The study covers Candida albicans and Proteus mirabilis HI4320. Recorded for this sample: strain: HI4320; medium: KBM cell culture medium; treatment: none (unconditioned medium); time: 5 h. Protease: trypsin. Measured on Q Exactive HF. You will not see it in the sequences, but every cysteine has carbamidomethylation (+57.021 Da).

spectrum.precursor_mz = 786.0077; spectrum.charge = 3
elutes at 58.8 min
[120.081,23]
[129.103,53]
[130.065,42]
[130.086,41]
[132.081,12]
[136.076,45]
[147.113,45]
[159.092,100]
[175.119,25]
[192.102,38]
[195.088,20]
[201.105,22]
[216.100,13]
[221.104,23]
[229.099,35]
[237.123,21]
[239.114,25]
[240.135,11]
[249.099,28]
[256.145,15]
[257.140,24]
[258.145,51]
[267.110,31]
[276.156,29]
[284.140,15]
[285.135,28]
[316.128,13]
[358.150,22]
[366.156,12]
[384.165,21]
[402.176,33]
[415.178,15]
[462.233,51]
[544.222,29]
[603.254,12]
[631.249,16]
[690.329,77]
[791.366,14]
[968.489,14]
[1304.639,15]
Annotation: 147.113 = y1, 276.156 = y2, 462.233 = y3, 690.329 = y5, 791.366 = y6, 402.176 = b3, 129.103 = y1-H2O, 130.086 = y1-NH3, 258.145 = y2-H2O, 384.165 = b3-H2O, 237.123 = a2, 195.088 = int. HG, 201.105 = int. PM-CO, 216.100 = int. SQ, 221.104 = int. TH-H2O, 229.099 = int. PM, 239.114 = int. TH, 257.140 = int. HF-CO, 285.135 = int. HF, 316.128 = int. WE, 415.178 = int. PMW, 544.222 = int. PMWE, 120.081 = imm. F, 136.076 = imm. Y, 159.092 = imm. W
Putative peptide: YTHFDSGSHGFNSQTPMWEK - strong, 90%
Mods: none; Molecular formula: C105H142N28O33S; Monoisotopic mass: 2355.0015 Da; Mass error: -0.1 ppm; Intensity explained: 73%; Bond coverage: 6 of 19; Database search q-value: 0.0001; Taxon: Proteus mirabilis; Order not fixed by the main ion series: Y1-H3, F4-Q14, P16-M17